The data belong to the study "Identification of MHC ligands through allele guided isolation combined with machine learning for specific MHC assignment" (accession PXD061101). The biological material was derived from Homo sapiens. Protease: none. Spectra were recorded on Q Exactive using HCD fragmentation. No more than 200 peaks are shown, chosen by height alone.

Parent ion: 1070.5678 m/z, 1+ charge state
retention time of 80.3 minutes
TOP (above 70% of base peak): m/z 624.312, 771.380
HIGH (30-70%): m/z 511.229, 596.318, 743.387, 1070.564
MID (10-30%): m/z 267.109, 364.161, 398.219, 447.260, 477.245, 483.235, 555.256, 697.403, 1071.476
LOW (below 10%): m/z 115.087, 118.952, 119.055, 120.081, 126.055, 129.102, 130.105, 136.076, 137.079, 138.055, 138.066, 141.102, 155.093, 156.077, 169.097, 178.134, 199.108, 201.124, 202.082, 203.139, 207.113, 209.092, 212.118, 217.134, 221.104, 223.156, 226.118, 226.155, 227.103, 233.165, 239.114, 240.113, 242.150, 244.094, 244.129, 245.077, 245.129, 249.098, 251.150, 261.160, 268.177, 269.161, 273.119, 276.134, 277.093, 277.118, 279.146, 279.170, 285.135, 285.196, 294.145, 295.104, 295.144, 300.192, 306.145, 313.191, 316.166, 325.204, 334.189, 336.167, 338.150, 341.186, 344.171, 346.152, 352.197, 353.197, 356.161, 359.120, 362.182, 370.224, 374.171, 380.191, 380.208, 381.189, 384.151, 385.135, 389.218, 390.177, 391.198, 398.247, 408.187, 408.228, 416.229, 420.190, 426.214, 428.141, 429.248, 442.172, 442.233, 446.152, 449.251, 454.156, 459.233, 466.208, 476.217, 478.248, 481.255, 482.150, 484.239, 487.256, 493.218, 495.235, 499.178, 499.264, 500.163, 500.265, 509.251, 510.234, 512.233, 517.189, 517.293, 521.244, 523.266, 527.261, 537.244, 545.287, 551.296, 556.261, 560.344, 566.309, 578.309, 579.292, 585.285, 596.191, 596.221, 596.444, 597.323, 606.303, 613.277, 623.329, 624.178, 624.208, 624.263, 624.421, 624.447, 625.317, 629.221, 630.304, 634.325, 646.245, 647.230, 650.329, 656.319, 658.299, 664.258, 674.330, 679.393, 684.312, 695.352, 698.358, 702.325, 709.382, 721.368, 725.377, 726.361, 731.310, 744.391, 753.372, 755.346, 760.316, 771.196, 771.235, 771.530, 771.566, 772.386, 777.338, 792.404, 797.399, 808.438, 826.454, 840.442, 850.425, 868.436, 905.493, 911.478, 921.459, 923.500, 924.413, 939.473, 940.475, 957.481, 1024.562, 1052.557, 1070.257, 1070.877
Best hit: FPEHIFPAL
Probability: 0.99
Molecular formula: C54H75N11O12
Mass error: +0.8 ppm
Intensity explained: 77%
Bond coverage: 8 of 8
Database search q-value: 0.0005
From protein: Actin-related protein 2 (ACTR2, P61160)
Residues: 27-35
Protein's organism: Homo sapiens
Neutral mass: 1069.561 Da
Peak annotations: [(120.081, "immonium F"), (141.102, "int. PA-CO"), (169.097, "int. PA"), (199.108, "int. PE-CO"), (203.139, "y2"), (209.092, "int. PE-H2O"), (217.134, "a2"), (223.156, "int. HI-CO"), (227.103, "int. PE"), (233.165, "int. IF-CO"), (239.114, "int. EH-CO"), (245.129, "b2"), (249.098, "int. EH-H2O"), (251.150, "int. HI"), (261.160, "int. IF"), (267.109, "int. EH"), (300.192, "y3"), (316.166, "int. FPA"), (346.152, "int. PEH-H2O"), (362.182, "int. EHI-H2O"), (364.161, "int. PEH"), (374.171, "b3"), (380.191, "int. EHI"), (398.219, "int. HIF"), (429.248, "y4-H2O"), (447.260, "y4"), (477.245, "int. PEHI"), (478.248, "int. PEHI isotope"), (483.235, "a4"), (484.239, "a4 isotope"), (493.218, "b4-H2O"), (511.229, "b4"), (512.233, "b4 isotope"), (527.261, "int. EHIF"), (560.344, "y5"), (596.318, "a5"), (597.323, "a5 isotope"), (606.303, "b5-H2O"), (624.312, "b5"), (625.317, "b5 isotope"), (697.403, "y6"), (721.368, "int. PEHIFP"), (743.387, "a6"), (744.391, "a6 isotope"), (753.372, "b6-H2O"), (771.380, "b6"), (772.386, "b6 isotope"), (808.438, "y7-H2O"), (840.442, "a7"), (850.425, "b7-H2O"), (868.436, "b7"), (905.493, "y8-H2O"), (911.478, "a8"), (921.459, "b8-H2O"), (923.500, "y8"), (939.473, "b8"), (940.475, "b8 isotope"), (1052.557, "precursor-H2O"), (1070.564, "precursor")]